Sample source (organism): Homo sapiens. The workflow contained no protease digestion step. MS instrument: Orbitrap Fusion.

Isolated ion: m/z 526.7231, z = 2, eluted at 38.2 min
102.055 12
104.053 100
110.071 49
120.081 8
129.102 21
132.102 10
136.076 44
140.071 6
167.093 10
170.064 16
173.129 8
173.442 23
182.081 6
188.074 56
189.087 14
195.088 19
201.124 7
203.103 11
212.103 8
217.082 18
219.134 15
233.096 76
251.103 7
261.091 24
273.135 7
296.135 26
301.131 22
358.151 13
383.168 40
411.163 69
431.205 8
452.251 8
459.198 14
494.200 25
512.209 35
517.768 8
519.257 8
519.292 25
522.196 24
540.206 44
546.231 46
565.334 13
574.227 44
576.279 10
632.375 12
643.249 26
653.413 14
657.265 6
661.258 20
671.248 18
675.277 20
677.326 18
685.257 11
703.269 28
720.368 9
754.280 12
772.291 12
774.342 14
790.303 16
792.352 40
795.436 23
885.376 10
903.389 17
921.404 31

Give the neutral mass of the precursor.
It is 1051.432 Da, since (m/z − 1.00728) × 2 gives that value.

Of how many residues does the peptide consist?
Its length is 9 residues.

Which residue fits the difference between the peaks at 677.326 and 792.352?
Measured gap 115.026 versus residue mass 115.027: a match to aspartate (D).

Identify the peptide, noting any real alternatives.
MEDTGHYSI (confidence 0.99)

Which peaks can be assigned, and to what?
102.055,imm(E)
104.053,imm(M)
110.071,imm(H)
132.102,y1
136.076,imm(Y)
201.124,y2-H2O
219.134,y2
233.096,a2
261.091,b2
296.135,TGH internal
358.151,GHY internal
411.163,DTGH internal
459.198,TGHY internal
519.257,y4
576.279,y5
643.249,a6
671.248,b6
677.326,y6
774.342,y7-H2O
792.352,y7
903.389,y8-H2O
921.404,y8

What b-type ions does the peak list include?
b2 and b6.

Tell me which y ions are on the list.
y1, y2, y4, y5, y6, y7 and y8.